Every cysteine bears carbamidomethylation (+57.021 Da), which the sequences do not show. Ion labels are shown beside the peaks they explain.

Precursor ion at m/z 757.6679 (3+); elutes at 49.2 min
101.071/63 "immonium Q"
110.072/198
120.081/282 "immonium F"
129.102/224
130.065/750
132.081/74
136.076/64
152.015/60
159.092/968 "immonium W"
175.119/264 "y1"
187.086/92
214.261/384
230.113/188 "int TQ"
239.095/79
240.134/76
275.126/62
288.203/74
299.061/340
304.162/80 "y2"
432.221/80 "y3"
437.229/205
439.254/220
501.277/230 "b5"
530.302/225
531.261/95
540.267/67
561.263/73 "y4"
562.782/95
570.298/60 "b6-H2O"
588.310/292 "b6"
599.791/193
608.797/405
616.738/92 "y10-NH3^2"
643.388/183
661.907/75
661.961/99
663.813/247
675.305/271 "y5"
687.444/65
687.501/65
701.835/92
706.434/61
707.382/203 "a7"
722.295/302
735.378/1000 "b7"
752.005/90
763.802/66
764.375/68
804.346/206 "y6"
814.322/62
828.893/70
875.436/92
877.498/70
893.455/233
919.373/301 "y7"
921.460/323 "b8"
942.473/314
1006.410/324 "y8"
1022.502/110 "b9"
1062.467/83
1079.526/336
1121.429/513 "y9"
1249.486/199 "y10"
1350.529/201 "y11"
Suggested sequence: RSTGVSFWTQDSDENEQER (prob. 99%)
PTMs: none | Calculated monoisotopic mass: 2269.9836 Da | Explained intensity: 49% | Bonds covered: 14 of 18 | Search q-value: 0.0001 | Organism: Mus musculus | Measured neutral mass: 2269.982 Da

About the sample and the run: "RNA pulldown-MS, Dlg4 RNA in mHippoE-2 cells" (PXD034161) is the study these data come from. Source organism: Mus musculus. The study seeks RNA-binding proteins that prefer m6A-modified RNA, using a biotinylated RNA bait from a known m6A site in the Dlg4 (PSD-95) mRNA 3'-UTR. Lysates of a mouse hippocampal cell line were pulled down with m6A-RNA, unmodified A-RNA or no RNA, and the eluates were compared by proteomics. Sample details: strain: mHippoE-2; material: hippocampal cell line lysate; extract: RNA pulldown, streptavidin-agarose, biotin elution. Protease for the digest: trypsin. Spectra were acquired on Q Exactive HF.